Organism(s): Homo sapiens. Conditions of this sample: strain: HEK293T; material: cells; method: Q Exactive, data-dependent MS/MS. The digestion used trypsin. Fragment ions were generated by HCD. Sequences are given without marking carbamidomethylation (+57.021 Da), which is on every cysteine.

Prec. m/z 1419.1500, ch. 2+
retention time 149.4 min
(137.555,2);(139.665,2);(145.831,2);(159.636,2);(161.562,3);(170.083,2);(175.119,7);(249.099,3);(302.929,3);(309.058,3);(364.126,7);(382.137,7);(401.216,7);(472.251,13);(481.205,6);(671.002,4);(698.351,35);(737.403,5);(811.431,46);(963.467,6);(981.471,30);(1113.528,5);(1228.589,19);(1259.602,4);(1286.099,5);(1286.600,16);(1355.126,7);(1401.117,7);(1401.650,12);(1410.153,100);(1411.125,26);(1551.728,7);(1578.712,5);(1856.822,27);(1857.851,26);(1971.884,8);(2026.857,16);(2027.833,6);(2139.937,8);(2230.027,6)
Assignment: EHDVKKEDGTFYEFGEDIPEAPER (very strong)
Theoretical neutral mass: 2836.2828 Da
Mass error: +0.9 ppm
Cleavages seen: 13 of 23
Protein match: Asparagine--tRNA ligase, cytoplasmic (NARS1, O43776)
Taxon: Homo sapiens
Measured neutral mass: 2836.285 Da
Annotated peaks: y1 at 175.119, y3 at 401.216, y4 at 472.251, y6 at 698.351, y7 at 811.431, y11 at 1259.602, y16 at 1856.822, y17 at 1971.884, y21^2+ at 1228.589, y22^2+ at 1286.099, b3 at 382.137, b4 at 481.205, b6 at 737.403, b8 at 981.471, b11 at 1286.600, b13 at 1578.712, b17 at 2026.857, b18 at 2139.937, b2-H2O at 249.099, b3-H2O at 364.126, b8-H2O at 963.467, precursor-H2O^2+ at 1410.153